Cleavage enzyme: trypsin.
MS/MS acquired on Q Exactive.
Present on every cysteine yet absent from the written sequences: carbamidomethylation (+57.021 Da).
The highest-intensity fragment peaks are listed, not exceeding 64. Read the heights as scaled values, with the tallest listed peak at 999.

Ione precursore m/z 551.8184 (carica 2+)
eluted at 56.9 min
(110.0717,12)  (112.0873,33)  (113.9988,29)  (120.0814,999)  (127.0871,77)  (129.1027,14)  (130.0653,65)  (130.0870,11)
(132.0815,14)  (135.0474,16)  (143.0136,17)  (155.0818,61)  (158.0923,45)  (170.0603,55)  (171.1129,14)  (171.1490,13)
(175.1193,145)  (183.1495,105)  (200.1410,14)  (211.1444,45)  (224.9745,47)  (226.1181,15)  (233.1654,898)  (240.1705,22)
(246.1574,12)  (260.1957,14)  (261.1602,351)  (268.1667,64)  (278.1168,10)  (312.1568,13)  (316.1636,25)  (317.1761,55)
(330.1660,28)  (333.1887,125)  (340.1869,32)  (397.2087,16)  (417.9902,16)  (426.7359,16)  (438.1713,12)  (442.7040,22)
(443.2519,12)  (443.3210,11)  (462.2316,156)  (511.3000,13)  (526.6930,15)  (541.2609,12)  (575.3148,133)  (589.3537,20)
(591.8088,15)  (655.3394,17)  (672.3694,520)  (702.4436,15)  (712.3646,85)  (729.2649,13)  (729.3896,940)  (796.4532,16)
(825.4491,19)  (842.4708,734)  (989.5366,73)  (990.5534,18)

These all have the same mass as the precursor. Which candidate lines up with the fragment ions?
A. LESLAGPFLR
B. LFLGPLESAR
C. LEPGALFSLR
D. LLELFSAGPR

Candidate B, LFLGPLESAR.

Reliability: high
Explained peaks:
112.09	R-NH3 immonium
120.08	F immonium
127.09	GP-CO internal
155.08	GP internal
158.09	y1-NH3
171.11	LG internal
175.12	y1
183.15	PL-CO internal
211.14	PL internal
233.17	a2
246.16	y2
261.16	b2
268.17	LGP internal
312.16	LES-H2O internal
316.16	y3-NH3
330.17	LES internal
333.19	y3
340.19	PLE internal
397.21	GPLE internal
462.23	y4
575.31	y5
655.34	y6-NH3
672.37	y6
712.36	y7-NH3
729.39	y7
825.45	y8-NH3
842.47	y8
989.54	y9